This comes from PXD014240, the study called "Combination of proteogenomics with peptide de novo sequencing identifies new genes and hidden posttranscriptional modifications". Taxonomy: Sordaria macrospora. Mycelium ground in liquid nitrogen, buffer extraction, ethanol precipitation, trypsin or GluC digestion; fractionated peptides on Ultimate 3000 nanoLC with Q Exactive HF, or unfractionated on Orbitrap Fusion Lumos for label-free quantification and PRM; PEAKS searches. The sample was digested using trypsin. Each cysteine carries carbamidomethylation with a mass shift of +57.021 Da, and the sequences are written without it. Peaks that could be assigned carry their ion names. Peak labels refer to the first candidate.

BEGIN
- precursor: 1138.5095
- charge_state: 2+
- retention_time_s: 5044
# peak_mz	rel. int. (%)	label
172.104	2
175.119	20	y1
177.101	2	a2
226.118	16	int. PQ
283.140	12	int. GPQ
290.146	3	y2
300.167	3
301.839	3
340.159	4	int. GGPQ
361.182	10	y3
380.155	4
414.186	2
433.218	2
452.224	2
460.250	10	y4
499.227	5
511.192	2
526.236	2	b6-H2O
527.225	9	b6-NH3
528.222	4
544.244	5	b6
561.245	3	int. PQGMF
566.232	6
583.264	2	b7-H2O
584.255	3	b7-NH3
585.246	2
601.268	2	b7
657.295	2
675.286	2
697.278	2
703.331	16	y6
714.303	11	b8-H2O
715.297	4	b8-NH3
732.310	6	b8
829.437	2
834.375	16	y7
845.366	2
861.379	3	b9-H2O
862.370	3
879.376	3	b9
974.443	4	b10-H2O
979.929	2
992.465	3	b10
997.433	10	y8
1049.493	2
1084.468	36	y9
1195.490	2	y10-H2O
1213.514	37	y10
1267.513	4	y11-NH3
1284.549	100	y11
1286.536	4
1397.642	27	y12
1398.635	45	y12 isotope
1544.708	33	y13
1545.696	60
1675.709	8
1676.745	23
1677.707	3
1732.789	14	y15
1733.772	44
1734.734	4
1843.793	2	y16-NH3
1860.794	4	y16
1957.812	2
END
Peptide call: GFGGPQGMFIAESYMNEVADR
Reliability: 0.99
Modifications: none | Monoisotopic mass: 2275.0038 Da | Error: +0.3 ppm | Intensity explained: 70%